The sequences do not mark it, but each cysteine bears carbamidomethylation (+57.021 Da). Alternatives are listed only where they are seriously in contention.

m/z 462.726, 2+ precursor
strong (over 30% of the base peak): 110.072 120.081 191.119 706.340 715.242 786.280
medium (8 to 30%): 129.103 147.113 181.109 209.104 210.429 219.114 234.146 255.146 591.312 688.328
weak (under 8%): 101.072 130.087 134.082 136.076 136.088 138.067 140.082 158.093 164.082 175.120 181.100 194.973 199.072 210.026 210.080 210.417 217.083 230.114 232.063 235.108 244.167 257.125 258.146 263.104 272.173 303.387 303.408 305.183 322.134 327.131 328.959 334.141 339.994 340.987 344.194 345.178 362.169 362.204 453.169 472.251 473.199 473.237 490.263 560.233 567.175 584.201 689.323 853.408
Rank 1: AFDTQQSK
Probability: 0.99
Could also be: none
Mods: none
Calculated mass: 923.4349 Da
Explained intensity: 48%
Bond coverage: 7 of 7
Observed mass: 923.437 Da
Peptide ends: one end was not made by the enzyme
Residues the ladder does not order: none
Fragment ions: y(1) +K 147.113; y(2) +S 234.146; y(3) +Q 362.204; y(4) +Q 490.263; y(5) +T 591.312; y(6) +D 706.340; y(7) +F 853.408; b(2) +AF 219.114; b(3) +D 334.141; y(1)-H2O 129.103; y(1)-NH3 130.087; y(3)-H2O 344.194; y(3)-NH3 345.178; y(4)-H2O 472.251; y(4)-NH3 473.237; y(6)-H2O 688.328; a(2) 191.119; int DT-H2O 199.072; int DT 217.083; int TQ 230.114; int FD-CO 235.108; int QQ 257.125; int FD 263.104; int DTQQ 473.199; imm(Q) 101.072; imm(F) 120.081

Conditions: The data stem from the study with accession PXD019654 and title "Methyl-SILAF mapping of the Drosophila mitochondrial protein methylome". The sample was taken from Drosophila melanogaster. The digesting enzyme was trypsin. Fragmentation = HCD.